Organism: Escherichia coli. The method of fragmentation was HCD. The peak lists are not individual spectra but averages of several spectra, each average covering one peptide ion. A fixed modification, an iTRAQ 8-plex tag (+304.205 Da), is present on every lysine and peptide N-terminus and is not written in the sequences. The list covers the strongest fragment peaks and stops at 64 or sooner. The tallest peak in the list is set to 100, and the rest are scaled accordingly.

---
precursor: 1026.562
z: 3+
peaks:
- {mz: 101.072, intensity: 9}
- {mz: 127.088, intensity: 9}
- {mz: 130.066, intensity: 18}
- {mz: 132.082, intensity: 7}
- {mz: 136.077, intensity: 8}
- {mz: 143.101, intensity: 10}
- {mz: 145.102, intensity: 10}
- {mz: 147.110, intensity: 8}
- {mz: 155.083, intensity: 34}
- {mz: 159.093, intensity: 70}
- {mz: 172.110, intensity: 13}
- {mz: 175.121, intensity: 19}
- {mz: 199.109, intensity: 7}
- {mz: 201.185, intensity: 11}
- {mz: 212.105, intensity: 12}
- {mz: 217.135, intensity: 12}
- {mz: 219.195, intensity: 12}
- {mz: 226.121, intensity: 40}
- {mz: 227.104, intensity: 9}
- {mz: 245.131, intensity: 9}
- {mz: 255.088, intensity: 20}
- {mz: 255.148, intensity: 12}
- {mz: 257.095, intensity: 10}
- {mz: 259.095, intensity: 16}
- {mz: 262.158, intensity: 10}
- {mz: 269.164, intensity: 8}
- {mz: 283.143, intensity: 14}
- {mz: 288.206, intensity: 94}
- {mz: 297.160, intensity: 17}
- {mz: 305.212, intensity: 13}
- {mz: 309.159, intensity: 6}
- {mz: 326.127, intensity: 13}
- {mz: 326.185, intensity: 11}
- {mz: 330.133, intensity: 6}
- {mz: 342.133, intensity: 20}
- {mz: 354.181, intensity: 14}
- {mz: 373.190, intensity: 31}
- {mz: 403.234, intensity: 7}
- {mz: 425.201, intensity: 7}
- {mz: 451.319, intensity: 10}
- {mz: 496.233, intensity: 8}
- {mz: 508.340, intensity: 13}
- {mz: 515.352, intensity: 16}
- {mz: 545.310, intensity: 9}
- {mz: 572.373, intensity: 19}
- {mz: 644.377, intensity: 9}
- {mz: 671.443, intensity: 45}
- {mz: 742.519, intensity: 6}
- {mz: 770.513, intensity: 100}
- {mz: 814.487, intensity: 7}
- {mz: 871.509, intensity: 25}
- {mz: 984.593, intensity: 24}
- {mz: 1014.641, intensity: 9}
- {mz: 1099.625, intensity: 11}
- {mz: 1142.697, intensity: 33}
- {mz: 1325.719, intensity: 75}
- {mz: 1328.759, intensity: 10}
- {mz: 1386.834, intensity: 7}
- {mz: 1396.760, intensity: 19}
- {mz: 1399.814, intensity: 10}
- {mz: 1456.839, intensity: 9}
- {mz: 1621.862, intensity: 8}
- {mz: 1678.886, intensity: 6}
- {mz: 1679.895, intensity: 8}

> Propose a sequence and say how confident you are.
1) PIGVVPFQWAGPGAAPEDIGGIVAADLR	high, 99%

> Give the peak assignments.
- y1, 175.12
- y2, 288.21
- y3, 403.23
- y5, 545.31
- y6, 644.38
- y8, 814.49
- y9, 871.51
- y10, 984.59
- y11, 1099.63
- y13, 1325.72
- y14, 1396.76
- y17, 1621.86
- y18, 1678.89
- b2, 515.35
- b3, 572.37
- b4, 671.44
- b5, 770.51
- b7, 1014.64
- b8, 1142.70
- b10, 1399.81
- b11, 1456.84
- a5, 742.52
- internal GP-CO, 127.09
- internal GP, 155.08
- internal PE-CO, 199.11
- internal GPG, 212.11
- internal PF-CO, 217.14
- internal AGP, 226.12
- internal PE, 227.10
- internal PF, 245.13
- internal AGPG, 283.14
- internal PGAA, 297.16
- internal PED, 342.13
- internal PFQ, 373.19
- imm. Q, 101.07
- imm. W, 159.09
- cleaved tag, 305.21
- y18 13C, 1679.90

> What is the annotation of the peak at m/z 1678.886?
At m/z 1678.886: y18, corresponding to the last 18 residues (GPGAAPEDIGGIVAADLR), charge 1+.